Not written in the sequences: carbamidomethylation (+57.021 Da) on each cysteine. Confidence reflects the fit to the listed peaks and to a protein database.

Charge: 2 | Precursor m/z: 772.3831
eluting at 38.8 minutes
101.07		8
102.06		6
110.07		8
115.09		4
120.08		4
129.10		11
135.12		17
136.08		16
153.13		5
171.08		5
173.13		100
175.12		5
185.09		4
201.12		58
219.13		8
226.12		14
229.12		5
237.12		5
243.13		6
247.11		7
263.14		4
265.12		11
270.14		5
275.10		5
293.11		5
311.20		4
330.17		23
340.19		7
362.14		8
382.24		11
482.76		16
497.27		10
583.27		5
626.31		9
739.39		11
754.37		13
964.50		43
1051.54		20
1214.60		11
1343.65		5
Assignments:
153.13,y1 +K[+6.0201]
311.20,y3 +SA
382.24,y4 +A
497.27,y5 +D
626.31,y6 +E
739.39,y7 +L
964.50,y9 +PQ
482.76,y9²⁺
1051.54,y10 +S
1214.60,y11 +Y
1343.65,y12 +E
201.12,b2 +SI
330.17,b3 +E
135.12,y1-H2O
173.13,a2
185.09,SP internal
226.12,PQ internal
243.13,IE internal
265.12,EY-CO internal
275.10,EY-H2O internal
293.11,EY internal
583.27,PQLED internal
101.07,imm(Q)
102.06,imm(E)
136.08,imm(Y)
Top candidate: SIEYSPQLEDASAK[+6.0201]
Match probability: 0.99
Mods: a heavy SILAC label on K14
Molecular formula: C60[13C]6H104N16O26
Error: +0.5 ppm
Matched intensity: 81%
Bonds covered: 10 of 13
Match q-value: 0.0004
Taxon: Mus musculus
Measured neutral mass: 1542.752 Da

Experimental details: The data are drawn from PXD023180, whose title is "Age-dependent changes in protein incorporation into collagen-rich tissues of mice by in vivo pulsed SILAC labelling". Organism: Mus musculus. Experimental condition: treatment: pulsed SILAC heavy lysine diet. Digestion was done with trypsin. The peptide ions were fragmented by HCD.